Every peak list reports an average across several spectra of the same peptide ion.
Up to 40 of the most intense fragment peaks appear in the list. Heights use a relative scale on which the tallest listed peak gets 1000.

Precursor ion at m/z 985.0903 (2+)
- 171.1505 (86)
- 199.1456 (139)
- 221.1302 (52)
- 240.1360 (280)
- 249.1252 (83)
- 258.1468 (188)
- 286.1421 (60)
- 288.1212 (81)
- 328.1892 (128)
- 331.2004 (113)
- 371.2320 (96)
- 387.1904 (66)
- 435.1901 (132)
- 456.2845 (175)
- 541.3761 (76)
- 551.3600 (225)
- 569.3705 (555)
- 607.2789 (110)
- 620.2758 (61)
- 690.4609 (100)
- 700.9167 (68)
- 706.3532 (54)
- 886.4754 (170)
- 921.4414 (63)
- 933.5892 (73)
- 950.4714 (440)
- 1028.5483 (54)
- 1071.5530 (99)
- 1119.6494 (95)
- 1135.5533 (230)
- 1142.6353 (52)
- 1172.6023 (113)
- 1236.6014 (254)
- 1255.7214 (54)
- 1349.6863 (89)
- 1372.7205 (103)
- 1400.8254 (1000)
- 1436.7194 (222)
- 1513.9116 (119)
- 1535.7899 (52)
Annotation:
| m/z | ion |
|---|---|
| 690.46 | y6 |
| 933.59 | y8 +KD |
| 1119.65 | y10 +AD |
| 1400.83 | y13 +PAI |
| 700.92 | y13++ |
| 1513.91 | y14 +L |
| 199.15 | b2 +VV |
| 328.19 | b3 +E |
| 456.28 | b4 +K |
| 569.37 | b5 +L |
| 551.36 | b5-H2O |
| 171.15 | a2 |
| 541.38 | a5 |
| 240.14 | int. EK-H2O |
| 258.15 | int. EK |
| 286.14 | int. DIG |
| 371.23 | int. EKL |
Call: VVEKLPAIADKDIGFILK (0.90)
Modified residues: none
Theoretical neutral mass: 1968.1659 Da
Matched intensity: 56%
Stretches of unproven order: P6-I8, A9-D10, K11-D12, I13-K18

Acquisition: Material from Escherichia coli was analysed. Fragmentation mode: HCD.